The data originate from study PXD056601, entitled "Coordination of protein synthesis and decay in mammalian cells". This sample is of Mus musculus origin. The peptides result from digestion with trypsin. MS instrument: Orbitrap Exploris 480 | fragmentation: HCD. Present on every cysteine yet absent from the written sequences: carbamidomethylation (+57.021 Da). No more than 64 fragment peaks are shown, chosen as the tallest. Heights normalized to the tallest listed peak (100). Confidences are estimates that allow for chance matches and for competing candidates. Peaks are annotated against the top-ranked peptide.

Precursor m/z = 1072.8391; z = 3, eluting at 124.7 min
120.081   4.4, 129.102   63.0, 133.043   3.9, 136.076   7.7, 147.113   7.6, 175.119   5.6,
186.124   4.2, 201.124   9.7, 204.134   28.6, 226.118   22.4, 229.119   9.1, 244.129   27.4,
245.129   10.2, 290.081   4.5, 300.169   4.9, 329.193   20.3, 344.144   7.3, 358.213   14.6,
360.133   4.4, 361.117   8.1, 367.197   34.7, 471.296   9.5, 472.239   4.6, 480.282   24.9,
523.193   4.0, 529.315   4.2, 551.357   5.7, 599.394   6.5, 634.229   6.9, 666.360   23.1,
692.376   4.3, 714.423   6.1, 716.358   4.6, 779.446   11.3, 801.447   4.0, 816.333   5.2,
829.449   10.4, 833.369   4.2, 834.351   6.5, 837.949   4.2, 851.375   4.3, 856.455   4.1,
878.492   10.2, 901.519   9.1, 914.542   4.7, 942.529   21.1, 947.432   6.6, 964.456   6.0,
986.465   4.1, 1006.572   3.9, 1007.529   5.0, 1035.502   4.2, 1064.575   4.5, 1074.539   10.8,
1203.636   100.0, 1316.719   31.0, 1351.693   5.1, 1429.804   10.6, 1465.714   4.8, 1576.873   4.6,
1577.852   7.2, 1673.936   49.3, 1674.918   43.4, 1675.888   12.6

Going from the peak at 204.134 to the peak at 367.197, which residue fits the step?
Observed 163.063, residue mass 163.063, matched to tyrosine (Y).

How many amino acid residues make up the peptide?
Its length is 29 residues.

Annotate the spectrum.
  129.102 y1-18
  367.197 y3
  204.134 y2
  480.282 y4
  666.360 y5
  779.446 y6
  361.117 int CEA
  136.076 Imm-Y
  147.113 y1
  634.229 b7-17
  947.432 b10-17
  834.351 b9-17
  964.456 b10
  1351.693 y11
  1465.714 y12
  360.133 b4
  851.375 b9
  1035.502 b11
  833.369 b9-18
  186.124 y2-18
  523.193 b5
  1006.572 y8
  133.043 Imm-C(cam)

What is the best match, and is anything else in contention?
MGGNYGASLLAQCEAVENGCQQVLWLYGK 0.99
Likely interfering peptide: DLDKPFLLPVESVYSIPGR/2 at m/z 1073.08, with y1 175.119, b2 229.119, y3 329.193, b3 344.144, b4 472.239, y6 692.376, b6 716.358, b7 829.449, b8 942.529, y11 1203.636, y12 1316.719, y13 1429.804, y14 1576.873, y15 1673.936